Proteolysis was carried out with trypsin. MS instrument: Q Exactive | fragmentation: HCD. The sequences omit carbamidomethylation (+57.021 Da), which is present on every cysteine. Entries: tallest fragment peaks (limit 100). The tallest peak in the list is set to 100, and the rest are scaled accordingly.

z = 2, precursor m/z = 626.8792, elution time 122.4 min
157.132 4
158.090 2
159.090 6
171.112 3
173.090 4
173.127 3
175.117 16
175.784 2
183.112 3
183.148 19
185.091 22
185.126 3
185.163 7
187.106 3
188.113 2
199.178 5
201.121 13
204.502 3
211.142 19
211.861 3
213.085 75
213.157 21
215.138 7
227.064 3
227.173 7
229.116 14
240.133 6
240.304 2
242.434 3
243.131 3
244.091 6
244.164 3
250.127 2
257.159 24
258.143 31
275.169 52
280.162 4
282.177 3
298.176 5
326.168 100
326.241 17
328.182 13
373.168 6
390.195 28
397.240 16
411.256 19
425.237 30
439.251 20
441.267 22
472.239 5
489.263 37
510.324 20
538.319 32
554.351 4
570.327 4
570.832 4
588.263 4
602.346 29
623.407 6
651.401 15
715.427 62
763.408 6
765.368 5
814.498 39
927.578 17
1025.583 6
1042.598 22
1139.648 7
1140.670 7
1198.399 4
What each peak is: 275.169 is y_2 | 390.195 is y_3 | 489.263 is y_4 | 602.346 is y_5 | 715.427 is y_6 | 814.498 is y_7 | 927.578 is y_8 | 1042.598 is y_9 | 1139.648 is y_10 | 570.327 is y_10^2 | 211.142 is b_2 | 326.168 is b_3 | 439.251 is b_4 | 538.319 is b_5 | 651.401 is b_6 | 257.159 is y_2-18 | 258.143 is y_2-17 | 373.168 is y_3-17 | 472.239 is y_4-17 | 1025.583 is y_9-17 | 183.148 is a_2 | 298.176 is a_3 | 411.256 is a_4 | 510.324 is a_5 | 623.407 is a_6 | 185.091 is PD-28 internal | 185.163 is LV-28 internal | 199.178 is LI-28 internal | 201.121 is DL-28 internal | 213.085 is PD internal | 213.157 is LV internal | 227.173 is LI internal | 229.116 is DL internal | 244.091 is DQ internal | 326.241 is LVL internal | 328.182 is DLV internal | 425.237 is PDLV internal | 441.267 is DLVL internal | 570.832 is y_10^2+i
Proposed peptide: LPDLVLIVDQK
P(correct): 99%
Chemical formula: C58H101N13O17; Theoretical neutral mass: 1251.7438 Da; Precursor mass error: +0.0 ppm; Explained intensity: 86%; Backbone bonds with an ion: 9 of 10; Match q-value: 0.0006